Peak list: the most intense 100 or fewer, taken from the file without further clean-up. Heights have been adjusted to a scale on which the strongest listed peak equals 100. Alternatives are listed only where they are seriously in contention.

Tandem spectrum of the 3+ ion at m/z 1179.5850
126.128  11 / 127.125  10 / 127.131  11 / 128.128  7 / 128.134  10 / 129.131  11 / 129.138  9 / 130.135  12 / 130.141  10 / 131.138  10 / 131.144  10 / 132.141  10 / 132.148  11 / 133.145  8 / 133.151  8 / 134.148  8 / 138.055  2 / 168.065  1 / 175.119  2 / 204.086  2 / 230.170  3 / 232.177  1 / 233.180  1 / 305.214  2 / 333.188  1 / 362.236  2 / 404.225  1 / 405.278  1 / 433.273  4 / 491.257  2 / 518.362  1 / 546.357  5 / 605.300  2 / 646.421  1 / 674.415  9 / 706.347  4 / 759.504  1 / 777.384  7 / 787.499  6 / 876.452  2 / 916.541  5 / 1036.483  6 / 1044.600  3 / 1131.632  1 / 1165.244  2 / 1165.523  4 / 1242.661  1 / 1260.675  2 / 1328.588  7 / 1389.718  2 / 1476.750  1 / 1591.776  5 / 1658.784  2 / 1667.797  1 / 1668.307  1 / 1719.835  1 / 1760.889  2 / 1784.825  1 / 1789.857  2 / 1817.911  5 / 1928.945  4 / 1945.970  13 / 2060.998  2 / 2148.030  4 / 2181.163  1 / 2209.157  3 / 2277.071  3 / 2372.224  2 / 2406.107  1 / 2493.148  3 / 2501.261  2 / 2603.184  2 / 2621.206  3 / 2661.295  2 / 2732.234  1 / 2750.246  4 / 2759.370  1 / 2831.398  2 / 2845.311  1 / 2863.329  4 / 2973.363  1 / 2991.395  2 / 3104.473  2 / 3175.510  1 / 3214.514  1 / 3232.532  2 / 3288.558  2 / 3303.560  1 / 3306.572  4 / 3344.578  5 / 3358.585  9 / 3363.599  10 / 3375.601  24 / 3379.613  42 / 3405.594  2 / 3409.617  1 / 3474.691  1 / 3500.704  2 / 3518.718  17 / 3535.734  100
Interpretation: [+304.2071]-GALQIEQSEESDQGK[+304.2071]YEC[+57.0215]VATNSAGTR (99%)
PTMs: a TMTpro tag on the N-terminus, a TMTpro tag on K15 and carbamidomethylation on C18 | Cleavages seen: 25 of 26 | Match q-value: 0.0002 | Neutral mass: 3535.733 Da | Order taken from the database: G25-T26
Fragment matches: tag reporter 126.128, tag reporter 127.125, tag reporter 127.131, tag reporter 128.128, tag reporter 128.134, tag reporter 129.131, tag reporter 129.138, tag reporter 130.135, tag reporter 130.141, tag reporter 131.138, tag reporter 131.144, tag reporter 132.141, tag reporter 132.148, tag reporter 133.145, tag reporter 133.151, tag reporter 134.148, y1 175.119, intact tag 305.214, y3 333.188, b1 362.236, y4 404.225, a2 405.278, b2 433.273, y5 491.257, a3 518.362, b3 546.357, y6 605.300, a4 646.421, b4 674.415, y7 706.347, a5 759.504, y8 777.384, b5 787.499, y9 876.452, b6 916.541, y10 1036.483, b7 1044.600, b8 1131.632, y11 1165.523, b9-H2O 1242.661, b9 1260.675, y12 1328.588, b10 1389.718, b11 1476.750, b12 1591.776, b13 1719.835, y13 1760.889, y14 1817.911, y15-NH3 1928.945, y15 1945.970, y16 2060.998, y17 2148.030, a15 2181.163, b15 2209.157, y18 2277.071, b16 2372.224, y19 2406.107, y20 2493.148, b17 2501.261, y21-H2O 2603.184, y21 2621.206, b18 2661.295, y22-H2O 2732.234, y22 2750.246, b20 2831.398, y23-H2O 2845.311, y23 2863.329, y24-H2O 2973.363, y24 2991.395, y25 3104.473, y26 3175.510

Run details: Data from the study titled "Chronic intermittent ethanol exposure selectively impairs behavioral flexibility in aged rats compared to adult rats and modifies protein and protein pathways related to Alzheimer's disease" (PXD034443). Species sampled: Rattus norvegicus. The sample: material: hippocampus; time: young adult (8 weeks old at start); tmt mix: ethanol gavage and water gavage rats; fraction: 16. Peptides were generated by digestion with trypsin. The peptides were measured on Q Exactive HF.